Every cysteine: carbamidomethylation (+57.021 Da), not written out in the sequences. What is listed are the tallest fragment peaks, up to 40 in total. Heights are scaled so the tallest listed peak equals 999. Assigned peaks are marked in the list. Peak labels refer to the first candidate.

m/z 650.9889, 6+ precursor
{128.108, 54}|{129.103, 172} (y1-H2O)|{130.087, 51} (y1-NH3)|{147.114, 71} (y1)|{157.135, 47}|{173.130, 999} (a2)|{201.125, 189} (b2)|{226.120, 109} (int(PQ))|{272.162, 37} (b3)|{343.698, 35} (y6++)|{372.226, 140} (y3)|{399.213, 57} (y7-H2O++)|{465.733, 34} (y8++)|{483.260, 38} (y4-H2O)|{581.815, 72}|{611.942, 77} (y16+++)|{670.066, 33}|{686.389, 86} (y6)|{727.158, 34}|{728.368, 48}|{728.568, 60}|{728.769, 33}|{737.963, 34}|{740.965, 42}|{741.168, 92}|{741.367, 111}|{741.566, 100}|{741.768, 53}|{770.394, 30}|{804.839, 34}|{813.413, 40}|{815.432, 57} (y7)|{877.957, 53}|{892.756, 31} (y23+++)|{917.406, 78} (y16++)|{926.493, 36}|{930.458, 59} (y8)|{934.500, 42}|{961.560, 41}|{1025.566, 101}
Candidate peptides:
  SIAIM[Oxidation]RPNNLVHFTESKLPQMETEGMDEGKEPQK - 80%
  anything else - 20%

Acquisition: Proteins were cut into peptides with trypsin. MS instrument: Orbitrap Exploris 480 | fragmentation: HCD.